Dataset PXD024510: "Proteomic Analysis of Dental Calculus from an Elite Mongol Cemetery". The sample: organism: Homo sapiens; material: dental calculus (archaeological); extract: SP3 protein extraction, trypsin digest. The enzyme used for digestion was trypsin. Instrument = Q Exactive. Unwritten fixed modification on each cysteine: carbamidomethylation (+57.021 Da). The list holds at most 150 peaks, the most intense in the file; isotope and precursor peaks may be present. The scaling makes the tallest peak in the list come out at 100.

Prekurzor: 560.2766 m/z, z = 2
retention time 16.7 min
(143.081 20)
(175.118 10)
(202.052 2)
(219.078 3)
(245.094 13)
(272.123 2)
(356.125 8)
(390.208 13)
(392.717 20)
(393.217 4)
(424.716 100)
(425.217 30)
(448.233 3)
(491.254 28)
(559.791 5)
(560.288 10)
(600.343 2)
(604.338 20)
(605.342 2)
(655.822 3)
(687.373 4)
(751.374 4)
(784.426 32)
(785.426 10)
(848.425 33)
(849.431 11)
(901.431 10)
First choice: AAEPM[Oxidation]ITSQR
Reliability: very strong, 99%
Modifications: oxidation on M5
Formula: C45H78N14O17S
Calculated monoisotopic mass: 1118.5390 Da
Share of listed intensity explained: 88%
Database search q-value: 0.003
Measured neutral mass: 1118.539 Da
Fragment matches: 143.081 b2 | 175.118 y1 | 245.094 int PM[Oxidation] | 272.123 b3 | 390.208 y3 | 392.717 y7-64^2 | 393.217 y7-64^2 13C | 424.716 y7^2 | 425.217 y7^2 13C | 491.254 y4 | 604.338 y5 | 605.342 y5 13C | 687.373 y6-64 | 751.374 y6 | 784.426 y7-64 | 785.426 y7-64 13C | 848.425 y7 | 849.431 y7 13C